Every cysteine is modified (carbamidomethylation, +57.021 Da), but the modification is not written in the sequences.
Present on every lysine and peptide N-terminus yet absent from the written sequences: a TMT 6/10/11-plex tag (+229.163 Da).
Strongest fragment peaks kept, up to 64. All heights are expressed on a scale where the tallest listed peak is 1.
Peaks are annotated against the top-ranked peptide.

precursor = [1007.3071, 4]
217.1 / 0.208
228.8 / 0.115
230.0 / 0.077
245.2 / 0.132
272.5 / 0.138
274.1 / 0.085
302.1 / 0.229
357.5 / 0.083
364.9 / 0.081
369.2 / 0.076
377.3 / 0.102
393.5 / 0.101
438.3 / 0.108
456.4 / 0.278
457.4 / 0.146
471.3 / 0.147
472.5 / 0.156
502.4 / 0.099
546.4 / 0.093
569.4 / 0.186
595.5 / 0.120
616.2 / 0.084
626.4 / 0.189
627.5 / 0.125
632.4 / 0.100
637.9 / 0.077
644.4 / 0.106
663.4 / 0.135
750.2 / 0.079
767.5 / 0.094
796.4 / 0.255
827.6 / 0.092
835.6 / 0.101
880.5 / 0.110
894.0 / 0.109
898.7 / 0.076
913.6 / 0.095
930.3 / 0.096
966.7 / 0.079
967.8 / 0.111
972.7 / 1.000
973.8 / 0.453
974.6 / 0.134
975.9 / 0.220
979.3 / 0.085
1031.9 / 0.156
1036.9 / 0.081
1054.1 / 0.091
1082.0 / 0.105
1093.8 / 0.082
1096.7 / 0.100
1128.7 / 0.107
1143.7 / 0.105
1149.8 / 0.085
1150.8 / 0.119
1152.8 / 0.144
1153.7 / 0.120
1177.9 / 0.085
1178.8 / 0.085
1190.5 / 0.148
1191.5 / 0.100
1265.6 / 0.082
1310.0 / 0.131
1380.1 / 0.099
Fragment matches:
272.5: y(2)
456.4: y(4)
228.8: y(4)^2
569.4: y(5)
626.4: y(6)
796.4: y(8)
966.7: y(10)
1152.8: y(12)
967.8: y(21)^2
1190.5: y(26)^2
471.3: b(2)
972.7: b(7)
1096.7: b(20)^2
438.3: y(4)-H2O
973.8: b(7) isotope
1153.7: y(12) isotope
Candidate sequences:
#1 LQPPPPLPFGLGGFPPPPGVSPAEAAGVGEGLGLGLPSPR 90%
Mods: only the fixed ones | Formula: C186[13C]4H294N45[15N]O50 | Theoretical neutral mass: 4025.1981 Da | Mass error: +0.3 ppm | Species: Homo sapiens | Observed mass: 4025.199 Da | Order not shown by the fragments: L1-Q2, P3-L7, P8-F14, P15-G19, S21-V28, G29-E30, G31-L32, G33-L34, P37-S38, P39-R40

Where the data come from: The sample analysed here came from Homo sapiens. For digestion, trypsin was used. The instrument in this experiment was Orbitrap Fusion; ions were fragmented by HCD. Fragments were measured at unit resolution, so match them within 0.5 m/z.